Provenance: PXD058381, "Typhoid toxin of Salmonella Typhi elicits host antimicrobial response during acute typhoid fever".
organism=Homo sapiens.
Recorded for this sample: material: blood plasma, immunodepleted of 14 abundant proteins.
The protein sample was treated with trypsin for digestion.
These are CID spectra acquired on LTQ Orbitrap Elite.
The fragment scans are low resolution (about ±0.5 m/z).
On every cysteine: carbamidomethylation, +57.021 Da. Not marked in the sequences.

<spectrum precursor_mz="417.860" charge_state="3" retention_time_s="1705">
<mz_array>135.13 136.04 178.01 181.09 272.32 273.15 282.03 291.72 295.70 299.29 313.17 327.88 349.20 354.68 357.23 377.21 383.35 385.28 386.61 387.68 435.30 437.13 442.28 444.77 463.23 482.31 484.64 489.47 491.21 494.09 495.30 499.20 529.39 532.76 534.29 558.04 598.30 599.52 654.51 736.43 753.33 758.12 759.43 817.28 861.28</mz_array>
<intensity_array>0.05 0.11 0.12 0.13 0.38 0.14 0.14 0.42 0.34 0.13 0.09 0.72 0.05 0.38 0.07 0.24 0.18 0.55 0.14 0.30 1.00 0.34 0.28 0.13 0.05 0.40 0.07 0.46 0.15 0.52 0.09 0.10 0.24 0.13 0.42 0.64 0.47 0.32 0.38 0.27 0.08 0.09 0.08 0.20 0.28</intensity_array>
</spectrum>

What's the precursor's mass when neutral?
From (m/z − 1.00728) × 3 we get 1250.558 Da.

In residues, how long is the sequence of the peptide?
The peptide has 9 residues.

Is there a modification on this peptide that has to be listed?
Yes. On the peptide: oxidation on M1.

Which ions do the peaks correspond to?
- imm(Y), 136.04
- y2, 272.32
- b5^2+, 327.88
- y3, 435.30
- b4, 494.09
- y4, 598.30
- y5, 758.12
- b6, 817.28

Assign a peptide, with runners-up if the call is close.
M[Oxidation]KFACYYPR - 0.90

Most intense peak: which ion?
m/z 435.30: y3, the last 3 residues (YPR), charge 1+.

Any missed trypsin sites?
1 left uncut: after K2.

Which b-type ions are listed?
b4, b5 and b6.

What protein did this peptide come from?
Complement C4-A (C4A, P0C0L4), residues 1614 to 1622 (other genes whose proteins hold it: 1).